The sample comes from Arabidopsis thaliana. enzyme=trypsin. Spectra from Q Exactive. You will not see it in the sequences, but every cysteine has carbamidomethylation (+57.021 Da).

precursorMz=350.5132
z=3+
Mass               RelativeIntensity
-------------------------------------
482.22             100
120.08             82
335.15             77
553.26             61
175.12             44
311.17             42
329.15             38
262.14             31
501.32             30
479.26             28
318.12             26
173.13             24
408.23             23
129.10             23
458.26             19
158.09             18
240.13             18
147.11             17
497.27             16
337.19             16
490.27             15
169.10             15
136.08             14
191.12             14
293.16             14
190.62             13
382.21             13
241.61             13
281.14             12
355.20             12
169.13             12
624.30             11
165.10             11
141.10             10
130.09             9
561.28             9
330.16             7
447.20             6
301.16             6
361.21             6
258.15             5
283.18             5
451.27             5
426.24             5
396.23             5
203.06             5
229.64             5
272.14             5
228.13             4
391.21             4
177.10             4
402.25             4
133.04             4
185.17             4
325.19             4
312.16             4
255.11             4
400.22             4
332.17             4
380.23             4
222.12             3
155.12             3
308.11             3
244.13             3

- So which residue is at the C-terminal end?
  R, arginine.

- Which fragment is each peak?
  175.12  y1
335.15  y2
482.22  y3
241.61  y3++
553.26  y4
624.30  y5
258.15  b2
426.24  b4
497.27  b5
158.09  y1-NH3
318.12  y2-NH3
240.13  b2-H2O
311.17  b3-H2O
312.16  b3-NH3
408.23  b4-H2O
479.26  b5-H2O
141.10  AP-CO internal
169.10  AP internal
308.11  FC internal
120.08  F immonium
133.04  C(cam) immonium

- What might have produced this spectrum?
  * EKAPAAFCR (prob. 0.99)

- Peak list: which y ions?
  y1, y2, y3, y4 and y5.

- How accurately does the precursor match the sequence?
  The theoretical m/z is 350.5114, which gives an error of +5.1 ppm.

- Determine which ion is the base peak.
  The ion at m/z 482.22 is y3, corresponding to the last 3 residues (FCR), charge 1+.